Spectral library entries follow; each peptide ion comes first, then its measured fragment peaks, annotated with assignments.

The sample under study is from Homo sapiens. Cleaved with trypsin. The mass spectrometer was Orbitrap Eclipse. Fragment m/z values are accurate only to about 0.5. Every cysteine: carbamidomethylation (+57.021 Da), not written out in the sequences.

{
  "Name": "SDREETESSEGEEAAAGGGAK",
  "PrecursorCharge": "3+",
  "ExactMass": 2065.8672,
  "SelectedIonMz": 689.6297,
  "ms2": [[204.12,648],[213.07,309],[231.08,331,"y6(2+)"],[257.28,275,"y3-H2O"],[275.27,175,"y3"],[313.97,176],[332.31,329,"y4"],[352.54,184],[354.53,199],[385.23,296],[389.35,321,"y5"],[402.07,445],[404.45,194],[411.14,173],[415.25,245],[445.28,389],[460.30,1000,"y6"],[470.02,237],[484.26,258],[493.62,223],[497.24,253],[503.16,218],[515.29,212],[517.62,243],[531.48,889,"y7"],[565.35,234],[576.73,285],[577.50,330],[596.95,257],[602.46,721,"y8"],[603.70,383],[618.26,305],[628.04,288],[675.88,274],[697.30,305],[713.49,222,"y9-H2O"],[731.51,486,"y9"],[768.37,197],[792.43,181],[813.71,190],[819.36,177],[847.38,279,"b7"],[847.93,215],[853.59,297],[856.39,227],[916.39,274,"b8-H2O or b19-H2O(2+)"],[917.36,770],[918.63,569],[932.27,305],[934.60,575,"b8"],[950.11,275],[968.70,168],[993.46,189],[994.65,188],[1021.70,399,"b9"],[1046.67,248,"y12"],[1150.74,246,"b10"],[1151.74,177,"b10+i"],[1153.17,198],[1174.87,217],[1204.77,190],[1207.79,550,"b11"],[1208.72,183,"b11+i"],[1224.40,175]]
}
Reliability: 99%

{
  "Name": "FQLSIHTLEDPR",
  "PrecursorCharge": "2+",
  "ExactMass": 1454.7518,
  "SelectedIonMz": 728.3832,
  "ms2": [[158.14,33,"y1-NH3"],[165.07,55],[171.10,29],[175.16,165,"y1"],[183.16,39],[185.14,33],[187.19,82],[188.15,30],[197.20,44],[199.15,35],[201.12,44],[211.09,33],[213.09,30],[215.17,33],[216.11,31],[225.15,31],[226.20,40],[227.10,31],[229.11,34],[233.17,55],[234.06,30],[235.05,31],[239.14,42],[240.16,37],[242.12,34],[243.17,39],[244.06,29],[254.17,55,"y2-H2O"],[255.12,67,"y2-NH3"],[272.21,1000,"y2"],[273.03,80],[276.16,130,"b2"],[288.25,46],[312.25,54],[314.11,36],[344.20,35],[369.22,48,"y3-H2O"],[382.15,37],[383.19,39],[389.13,37,"b3"],[396.17,36],[423.15,34],[441.18,38],[455.34,33],[458.06,65],[459.11,34],[477.90,30],[488.68,42],[516.12,33,"y4"],[571.13,29],[578.07,50],[589.27,32,"b5"],[596.18,110],[643.27,30],[700.38,44],[710.43,97],[726.25,31],[827.29,48],[867.51,79,"y7"],[1067.46,48,"y9"],[1166.58,34,"b10-H2O"],[1180.54,32,"y10"],[1184.57,144,"b10"],[1185.50,29,"b10+i"]]
}
Reliability: 99%